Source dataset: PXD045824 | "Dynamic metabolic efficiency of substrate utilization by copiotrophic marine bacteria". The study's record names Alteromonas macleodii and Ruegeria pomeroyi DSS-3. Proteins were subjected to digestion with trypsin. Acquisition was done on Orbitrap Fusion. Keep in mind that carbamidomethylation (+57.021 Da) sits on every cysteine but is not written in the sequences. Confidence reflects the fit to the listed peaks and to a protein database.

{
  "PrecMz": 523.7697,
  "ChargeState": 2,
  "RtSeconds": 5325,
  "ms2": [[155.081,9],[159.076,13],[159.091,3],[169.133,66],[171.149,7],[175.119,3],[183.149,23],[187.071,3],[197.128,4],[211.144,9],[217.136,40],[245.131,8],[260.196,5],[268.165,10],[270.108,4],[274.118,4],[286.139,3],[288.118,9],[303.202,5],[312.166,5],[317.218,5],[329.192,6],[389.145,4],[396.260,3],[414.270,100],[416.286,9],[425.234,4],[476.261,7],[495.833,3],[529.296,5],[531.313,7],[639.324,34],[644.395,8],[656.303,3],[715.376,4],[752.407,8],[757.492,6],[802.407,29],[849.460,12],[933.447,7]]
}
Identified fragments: 260.196 (y2) | 317.218 (y3) | 414.270 (y4) | 529.296 (y5) | 715.376 (y6) | 802.407 (y7) | 933.447 (y8) | 245.131 (b2) | 396.260 (y4-H2O) | 217.136 (a2) | 155.081 (int. PG) | 268.165 (int. PGL) | 270.108 (int. DPG) | 274.118 (int. SW) | 389.145 (int. SWD) | 159.091 (W immonium)
Peptide call: LMSWDPGLK
Assignment confidence: very strong
Modified residues: none
Monoisotopic mass: 1045.5267 Da
Cleavages seen: 7 of 8
Neutral mass: 1045.525 Da
Order taken from the database: L8-K9
Likely interfering peptide: TGELLDLGVK (2+, m/z 522.80): 159.076 (b2) | 288.118 (b3) | 303.202 (y3) | 416.286 (y4) | 531.313 (y5) | 644.395 (y6)